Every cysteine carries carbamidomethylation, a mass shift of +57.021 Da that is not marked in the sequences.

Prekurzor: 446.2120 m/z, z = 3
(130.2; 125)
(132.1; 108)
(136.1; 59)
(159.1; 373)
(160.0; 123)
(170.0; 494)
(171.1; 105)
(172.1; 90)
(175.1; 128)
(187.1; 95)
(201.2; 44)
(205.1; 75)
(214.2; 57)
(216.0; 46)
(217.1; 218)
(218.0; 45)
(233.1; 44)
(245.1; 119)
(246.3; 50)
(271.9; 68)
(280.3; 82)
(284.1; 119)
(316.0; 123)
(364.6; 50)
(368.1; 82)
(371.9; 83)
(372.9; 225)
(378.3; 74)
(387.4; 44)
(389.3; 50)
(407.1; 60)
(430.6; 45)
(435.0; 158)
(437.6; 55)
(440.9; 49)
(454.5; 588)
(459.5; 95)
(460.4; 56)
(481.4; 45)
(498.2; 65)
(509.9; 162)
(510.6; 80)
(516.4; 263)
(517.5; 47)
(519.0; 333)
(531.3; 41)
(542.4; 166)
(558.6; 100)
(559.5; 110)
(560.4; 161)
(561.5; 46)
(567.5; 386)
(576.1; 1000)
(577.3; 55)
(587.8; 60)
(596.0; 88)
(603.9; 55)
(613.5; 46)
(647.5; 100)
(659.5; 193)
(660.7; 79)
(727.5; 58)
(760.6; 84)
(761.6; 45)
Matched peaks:
mz,ion
136.1,Y immonium
159.1,W immonium
175.1,y_1
280.3,y_4^2
284.1,b_2-NH3
316.0,y_5^2
372.9,y_6^2
454.5,y_7^2
509.9,y_8-H2O^2
519.0,y_8^2
559.5,y_4
576.1,y_9^2
Suggested sequence: WNEYNAPMRR
Assignment confidence: 0.99
Alternatives: none close
Monoisotopic mass: 1335.6142 Da
Precursor mass error: -0.1 ppm
Explained intensity: 39%
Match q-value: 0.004
Measured neutral mass: 1335.614 Da

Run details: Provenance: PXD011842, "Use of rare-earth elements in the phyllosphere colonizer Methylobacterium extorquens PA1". Organism of origin: Methylorubrum extorquens PA1. Conditions of this sample: strain: PA1; material: bacterial cells. Digestion: trypsin. Instrument: Orbitrap Fusion (fragmentation by HCD). Low-resolution MS/MS; allow 0.5 m/z on fragment masses.